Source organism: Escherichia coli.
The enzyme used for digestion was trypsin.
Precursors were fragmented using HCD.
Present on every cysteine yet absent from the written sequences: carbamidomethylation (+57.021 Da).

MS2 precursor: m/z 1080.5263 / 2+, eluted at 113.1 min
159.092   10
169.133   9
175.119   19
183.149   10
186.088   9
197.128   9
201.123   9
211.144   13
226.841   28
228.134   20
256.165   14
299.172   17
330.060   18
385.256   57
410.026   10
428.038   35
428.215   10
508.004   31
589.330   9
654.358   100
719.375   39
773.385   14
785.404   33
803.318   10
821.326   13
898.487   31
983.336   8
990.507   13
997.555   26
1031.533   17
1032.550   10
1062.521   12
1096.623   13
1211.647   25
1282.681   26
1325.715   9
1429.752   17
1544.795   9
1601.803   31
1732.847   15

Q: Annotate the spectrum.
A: 175.119 y1; 385.256 y3; 654.358 y6; 785.404 y7; 898.487 y8; 997.555 y9; 1096.623 y10; 1211.647 y11; 1282.681 y12; 1429.752 y13; 1544.795 y14; 1601.803 y15; 1732.847 y16; 228.134 b2; 299.172 b3; 428.215 b4; 183.149 int. PL-CO; 186.088 int. NA; 211.144 int. PL

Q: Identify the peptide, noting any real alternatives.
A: INAEMGDFADVVLMPGDPLR
Estimated probability: 99%